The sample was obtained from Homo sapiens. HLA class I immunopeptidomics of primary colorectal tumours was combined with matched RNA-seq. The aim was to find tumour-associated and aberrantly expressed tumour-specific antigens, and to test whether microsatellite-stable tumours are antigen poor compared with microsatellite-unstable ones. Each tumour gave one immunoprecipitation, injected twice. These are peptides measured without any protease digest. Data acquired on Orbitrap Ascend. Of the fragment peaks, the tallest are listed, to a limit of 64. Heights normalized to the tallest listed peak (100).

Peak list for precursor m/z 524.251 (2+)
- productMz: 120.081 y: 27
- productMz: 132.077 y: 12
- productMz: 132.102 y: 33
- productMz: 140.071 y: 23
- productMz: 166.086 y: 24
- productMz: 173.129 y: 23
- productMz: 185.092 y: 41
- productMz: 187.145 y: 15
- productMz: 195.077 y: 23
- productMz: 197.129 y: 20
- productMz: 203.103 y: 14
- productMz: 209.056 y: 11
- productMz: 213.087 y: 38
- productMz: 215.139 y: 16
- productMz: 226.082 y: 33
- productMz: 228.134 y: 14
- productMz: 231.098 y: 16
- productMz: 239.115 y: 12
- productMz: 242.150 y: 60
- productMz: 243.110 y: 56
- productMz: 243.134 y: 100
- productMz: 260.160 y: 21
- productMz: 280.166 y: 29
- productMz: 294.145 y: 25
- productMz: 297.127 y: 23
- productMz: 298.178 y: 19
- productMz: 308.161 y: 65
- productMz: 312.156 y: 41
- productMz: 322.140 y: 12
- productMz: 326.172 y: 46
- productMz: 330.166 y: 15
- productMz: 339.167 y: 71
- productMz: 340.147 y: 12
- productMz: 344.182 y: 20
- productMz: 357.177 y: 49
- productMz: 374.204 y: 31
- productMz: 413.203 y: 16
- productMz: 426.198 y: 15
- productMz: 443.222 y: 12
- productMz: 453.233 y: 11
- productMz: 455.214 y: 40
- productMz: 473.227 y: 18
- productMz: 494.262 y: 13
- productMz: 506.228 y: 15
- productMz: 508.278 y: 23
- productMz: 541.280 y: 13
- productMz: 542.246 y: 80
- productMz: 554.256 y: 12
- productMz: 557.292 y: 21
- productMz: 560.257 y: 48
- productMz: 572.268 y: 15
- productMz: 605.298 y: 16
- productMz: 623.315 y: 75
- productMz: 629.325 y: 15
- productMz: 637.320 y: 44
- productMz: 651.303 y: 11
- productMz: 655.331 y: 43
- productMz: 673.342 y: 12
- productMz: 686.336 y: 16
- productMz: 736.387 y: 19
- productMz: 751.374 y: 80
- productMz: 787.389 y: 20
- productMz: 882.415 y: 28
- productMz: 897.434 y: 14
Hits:
1) THADVVQMF, moderate
2) HKIEDQMF, very low
Identified fragments (first sequence):
| m/z | ion |
|---|---|
| 120.081 | Imm-F |
| 166.086 | y1 |
| 239.115 | b2 |
| 297.127 | y2 |
| 623.315 | b6 |
| 751.374 | b7 |
| 882.415 | b8 |
Probable co-eluting peptide: ETIESINQL [z=2] - y1 132.102, b2 231.098, y2 260.160, b3 344.182, y3 374.204, b4 473.227, b5 560.257, b6 673.342, b7 787.389